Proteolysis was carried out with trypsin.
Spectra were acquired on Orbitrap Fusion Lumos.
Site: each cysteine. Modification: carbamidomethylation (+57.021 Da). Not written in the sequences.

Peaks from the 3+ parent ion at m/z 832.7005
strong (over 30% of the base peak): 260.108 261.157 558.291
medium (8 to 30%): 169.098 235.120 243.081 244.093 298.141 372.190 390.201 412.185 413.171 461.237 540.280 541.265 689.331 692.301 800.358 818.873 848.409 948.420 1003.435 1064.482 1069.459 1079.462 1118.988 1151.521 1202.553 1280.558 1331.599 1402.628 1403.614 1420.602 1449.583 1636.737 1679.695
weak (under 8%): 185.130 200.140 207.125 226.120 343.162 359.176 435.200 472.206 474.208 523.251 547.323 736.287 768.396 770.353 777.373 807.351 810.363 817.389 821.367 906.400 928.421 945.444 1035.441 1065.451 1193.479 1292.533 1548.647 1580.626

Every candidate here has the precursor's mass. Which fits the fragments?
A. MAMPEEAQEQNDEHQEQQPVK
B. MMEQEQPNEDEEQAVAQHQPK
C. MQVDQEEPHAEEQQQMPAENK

Result: C, MQVDQEEPHAEEQQQMPAENK. Totals of matched b and y ions: 0 for A, 0 for B and 19 for C.

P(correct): 99%
Fragment matches: int PA at 169.098, int PH-CO at 207.125, int PH at 235.120, b2-NH3 at 243.081, int DQ at 244.093, b2 at 260.108, y2 at 261.157, int PAE at 298.141, int QVD at 343.162, b3 at 359.176, y3-H2O at 372.190, y3 at 390.201, int PAEN at 412.185, int EPHA at 435.200, y4 at 461.237, int VDQE at 472.206, b4 at 474.208, y5-H2O at 540.280, y5-NH3 at 541.265, y5 at 558.291, y6 at 689.331, int PHAEEQ at 692.301, y13^2 at 770.353, y7-NH3 at 800.358, y14-NH3^2 at 810.363, y7 at 817.389, y14^2 at 818.873, y8-NH3 at 928.421, y8 at 945.444, y17-NH3^2 at 1003.435, y18^2 at 1069.459, y19^2 at 1118.988, y10 at 1202.553, y11 at 1331.599, y12 at 1402.628, y14 at 1636.737, b14 at 1679.695